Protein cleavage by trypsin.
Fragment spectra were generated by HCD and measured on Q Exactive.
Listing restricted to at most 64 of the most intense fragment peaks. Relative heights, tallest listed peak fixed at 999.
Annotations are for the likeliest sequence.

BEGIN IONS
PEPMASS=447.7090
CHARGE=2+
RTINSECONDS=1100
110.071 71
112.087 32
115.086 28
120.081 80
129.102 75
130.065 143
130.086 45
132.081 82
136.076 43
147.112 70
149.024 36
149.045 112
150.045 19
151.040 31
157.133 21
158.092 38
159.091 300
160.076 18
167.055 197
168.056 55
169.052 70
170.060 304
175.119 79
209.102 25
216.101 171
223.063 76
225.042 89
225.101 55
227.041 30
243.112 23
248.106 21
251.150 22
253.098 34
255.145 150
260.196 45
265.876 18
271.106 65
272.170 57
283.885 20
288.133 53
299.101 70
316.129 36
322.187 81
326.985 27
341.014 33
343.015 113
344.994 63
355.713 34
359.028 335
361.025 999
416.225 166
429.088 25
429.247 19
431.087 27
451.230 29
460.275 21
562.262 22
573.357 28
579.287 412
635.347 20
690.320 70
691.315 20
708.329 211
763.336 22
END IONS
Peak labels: 175.119 [y1], 272.170 [y2], 416.225 [y4], 579.287 [y5], 708.329 [y6], 316.129 [b2], 158.092 [y1-NH3], 255.145 [y2-NH3], 562.262 [y5-NH3], 690.320 [y6-H2O], 288.133 [a2], 112.087 [imm R-NH3], 136.076 [imm Y], 159.091 [imm W]
Peptide matches:
1) WEYGSPR (secure, 99%)
Mods: none; Monoisotopic mass: 893.4032 Da; Mass error: +0.3 ppm; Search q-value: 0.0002; Measured neutral mass: 893.403 Da; Residues the ladder does not order: G4-S5